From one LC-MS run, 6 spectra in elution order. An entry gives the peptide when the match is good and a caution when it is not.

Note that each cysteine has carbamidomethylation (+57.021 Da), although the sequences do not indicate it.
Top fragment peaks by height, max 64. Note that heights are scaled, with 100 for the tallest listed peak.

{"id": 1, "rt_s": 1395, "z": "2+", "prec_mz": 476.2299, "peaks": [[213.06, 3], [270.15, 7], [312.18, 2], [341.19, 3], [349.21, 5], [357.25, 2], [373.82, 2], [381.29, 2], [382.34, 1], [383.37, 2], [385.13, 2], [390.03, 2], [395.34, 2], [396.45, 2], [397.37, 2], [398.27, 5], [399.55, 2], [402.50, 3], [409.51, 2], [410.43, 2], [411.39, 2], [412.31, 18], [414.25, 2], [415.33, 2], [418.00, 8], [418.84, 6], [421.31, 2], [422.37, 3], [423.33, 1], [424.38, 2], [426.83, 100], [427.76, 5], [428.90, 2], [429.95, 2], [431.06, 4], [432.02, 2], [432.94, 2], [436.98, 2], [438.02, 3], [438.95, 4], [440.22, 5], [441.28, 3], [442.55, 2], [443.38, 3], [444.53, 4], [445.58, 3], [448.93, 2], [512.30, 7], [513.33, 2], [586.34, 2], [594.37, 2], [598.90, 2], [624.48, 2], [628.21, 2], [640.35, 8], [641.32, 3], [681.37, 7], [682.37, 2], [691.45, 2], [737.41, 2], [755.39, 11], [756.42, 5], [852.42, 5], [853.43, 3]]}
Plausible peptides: {"VPDQYSSR": 0.90}
Intensity explained: 58% | Cleavages seen: 5 of 7 | Protein match: Membrane lipoprotein (mhp640, Q5ZZR7)
Identified fragments: {"y3": 349.21, "a4": 412.31, "y7-H2O++": 418.00, "y7++": 426.83, "b4": 440.22, "y4": 512.30, "y4 iso1": 513.33, "y5": 640.35, "y5 iso1": 641.32, "y6": 755.39, "y6 iso1": 756.42, "y7": 852.42, "y7 iso1": 853.43}

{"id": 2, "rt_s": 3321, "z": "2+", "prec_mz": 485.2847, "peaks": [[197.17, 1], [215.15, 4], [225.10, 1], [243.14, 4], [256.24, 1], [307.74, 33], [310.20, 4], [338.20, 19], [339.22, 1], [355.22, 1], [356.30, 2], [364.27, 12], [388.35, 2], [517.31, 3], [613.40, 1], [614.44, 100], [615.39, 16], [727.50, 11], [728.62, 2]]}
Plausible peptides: {"EILPEQLK": 0.95}
Intensity explained: 93% | Cleavages seen: 4 of 7 | Protein match: Elongation factor G (fusA, Q601W8)
Identified fragments: {"a2": 215.15, "y5++": 307.74, "b3-H2O": 338.20, "b3": 356.30, "y6++": 364.27, "y3": 388.35, "y4": 517.31, "y5": 614.44, "y5 iso1": 615.39, "y6": 727.50, "y6 iso1": 728.62}

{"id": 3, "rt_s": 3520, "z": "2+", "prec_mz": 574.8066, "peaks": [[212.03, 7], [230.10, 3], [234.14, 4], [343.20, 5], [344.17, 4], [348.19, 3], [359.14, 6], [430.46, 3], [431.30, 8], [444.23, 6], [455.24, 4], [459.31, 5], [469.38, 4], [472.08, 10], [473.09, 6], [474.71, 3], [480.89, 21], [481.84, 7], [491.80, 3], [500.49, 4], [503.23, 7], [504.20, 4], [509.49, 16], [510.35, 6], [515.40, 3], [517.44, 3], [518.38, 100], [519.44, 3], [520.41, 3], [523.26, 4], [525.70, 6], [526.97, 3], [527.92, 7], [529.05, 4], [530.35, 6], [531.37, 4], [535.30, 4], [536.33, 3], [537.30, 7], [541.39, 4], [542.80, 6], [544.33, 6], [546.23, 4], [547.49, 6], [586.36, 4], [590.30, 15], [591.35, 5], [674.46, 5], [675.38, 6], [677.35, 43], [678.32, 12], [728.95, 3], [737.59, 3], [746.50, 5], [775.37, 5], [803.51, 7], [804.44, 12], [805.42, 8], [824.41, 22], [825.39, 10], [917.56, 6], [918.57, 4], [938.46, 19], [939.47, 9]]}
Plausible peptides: {"LPNFSSSQIR": 0.95}
Intensity explained: 52% | Cleavages seen: 6 of 9 | Protein match: Probable nicotinate-nucleotide adenylyltransferase (nadD, Q600I1)
Identified fragments: {"a4": 444.23, "b4-NH3": 455.24, "b4": 472.08, "y4": 503.23, "y9-H2O++": 509.49, "y9++": 518.38, "y5": 590.30, "y5 iso1": 591.35, "y6": 677.35, "y6 iso1": 678.32, "y7": 824.41, "y7 iso1": 825.39, "y8": 938.46, "y8 iso1": 939.47}

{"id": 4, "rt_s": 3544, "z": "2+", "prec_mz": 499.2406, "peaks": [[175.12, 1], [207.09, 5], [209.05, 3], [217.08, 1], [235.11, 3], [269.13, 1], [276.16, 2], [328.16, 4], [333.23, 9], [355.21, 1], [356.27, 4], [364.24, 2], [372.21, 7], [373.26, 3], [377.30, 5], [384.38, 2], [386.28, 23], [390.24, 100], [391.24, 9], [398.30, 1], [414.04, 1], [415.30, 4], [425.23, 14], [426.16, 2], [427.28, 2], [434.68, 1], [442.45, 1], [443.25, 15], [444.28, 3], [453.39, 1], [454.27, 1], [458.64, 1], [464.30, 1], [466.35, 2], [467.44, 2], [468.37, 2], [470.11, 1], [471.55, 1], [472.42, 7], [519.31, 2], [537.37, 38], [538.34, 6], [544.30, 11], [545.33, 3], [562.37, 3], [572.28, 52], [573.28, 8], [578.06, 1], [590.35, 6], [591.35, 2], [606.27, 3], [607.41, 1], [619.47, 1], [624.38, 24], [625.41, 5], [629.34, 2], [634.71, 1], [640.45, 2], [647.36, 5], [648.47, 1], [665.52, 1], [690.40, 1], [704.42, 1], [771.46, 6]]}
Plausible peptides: {"EPFSFGGTR": 0.99}
Intensity explained: 62% | Cleavages seen: 6 of 8 | Protein match: methylmalonate-semialdehyde dehydrogenase (CoA acylating) (mmsA, Q601P8)
Identified fragments: {"b2-H2O": 209.05, "y2": 276.16, "y3": 333.23, "b3-H2O": 356.27, "y4-H2O": 372.21, "y7++": 386.28, "y4": 390.24, "y4 iso1": 391.24, "b4-H2O": 443.25, "b4-H2O iso1": 444.28, "y5": 537.37, "y5 iso1": 538.34, "b5-H2O": 590.35, "b5-H2O iso1": 591.35, "y6-H2O": 606.27, "y6-H2O iso1": 607.41, "y6": 624.38, "y6 iso1": 625.41, "b6-H2O": 647.36, "b6-H2O iso1": 648.47, "y7": 771.46}

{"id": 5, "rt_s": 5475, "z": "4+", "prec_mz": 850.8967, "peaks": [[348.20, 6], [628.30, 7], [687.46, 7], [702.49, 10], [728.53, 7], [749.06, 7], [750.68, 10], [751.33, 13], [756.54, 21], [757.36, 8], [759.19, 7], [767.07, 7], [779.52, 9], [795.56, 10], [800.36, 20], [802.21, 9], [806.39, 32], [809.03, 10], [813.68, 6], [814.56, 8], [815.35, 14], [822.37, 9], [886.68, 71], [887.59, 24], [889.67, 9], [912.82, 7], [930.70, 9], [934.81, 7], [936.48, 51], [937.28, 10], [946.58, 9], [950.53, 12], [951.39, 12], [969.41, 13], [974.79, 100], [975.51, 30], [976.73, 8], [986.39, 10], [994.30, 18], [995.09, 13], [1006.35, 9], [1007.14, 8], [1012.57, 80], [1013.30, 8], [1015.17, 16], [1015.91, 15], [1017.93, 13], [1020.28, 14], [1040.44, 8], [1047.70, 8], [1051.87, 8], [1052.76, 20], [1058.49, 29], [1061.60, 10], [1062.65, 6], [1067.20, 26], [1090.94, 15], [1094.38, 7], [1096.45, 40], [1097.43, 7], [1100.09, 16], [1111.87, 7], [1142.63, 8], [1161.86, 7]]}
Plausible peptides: no reliable match

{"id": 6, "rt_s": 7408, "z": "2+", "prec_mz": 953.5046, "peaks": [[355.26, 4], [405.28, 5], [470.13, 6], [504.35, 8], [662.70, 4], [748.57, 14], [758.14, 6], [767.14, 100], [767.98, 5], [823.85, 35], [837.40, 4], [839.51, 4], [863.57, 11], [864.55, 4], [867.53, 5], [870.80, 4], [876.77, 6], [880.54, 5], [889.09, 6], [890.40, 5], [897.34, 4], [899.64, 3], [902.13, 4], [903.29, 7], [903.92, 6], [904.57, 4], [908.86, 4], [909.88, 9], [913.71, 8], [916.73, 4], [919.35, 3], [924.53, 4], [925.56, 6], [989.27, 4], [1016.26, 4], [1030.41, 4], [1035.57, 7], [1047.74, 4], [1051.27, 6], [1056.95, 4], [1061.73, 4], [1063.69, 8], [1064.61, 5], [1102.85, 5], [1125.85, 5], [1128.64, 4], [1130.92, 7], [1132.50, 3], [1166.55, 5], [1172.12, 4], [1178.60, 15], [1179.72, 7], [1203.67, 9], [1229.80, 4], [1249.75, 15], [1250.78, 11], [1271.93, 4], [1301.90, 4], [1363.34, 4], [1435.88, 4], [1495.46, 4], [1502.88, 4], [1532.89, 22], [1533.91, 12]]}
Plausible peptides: no confident match

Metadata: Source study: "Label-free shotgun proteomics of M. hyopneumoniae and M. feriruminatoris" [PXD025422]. Species in the dataset: Mesomycoplasma hyopneumoniae 232 and Mycoplasma feriruminatoris. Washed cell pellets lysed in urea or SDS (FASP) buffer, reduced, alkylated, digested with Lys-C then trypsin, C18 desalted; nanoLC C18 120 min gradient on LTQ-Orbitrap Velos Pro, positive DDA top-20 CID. The sample: strain: 232; material: cells; medium: Hayflick medium without glucose with 0.5% sodium pyruvate; time: 48 h growth. Protease for the digest: trypsin. Note that the data were acquired on LTQ Orbitrap Velos with CID fragmentation. The fragment scans are low resolution (about ±0.5 m/z).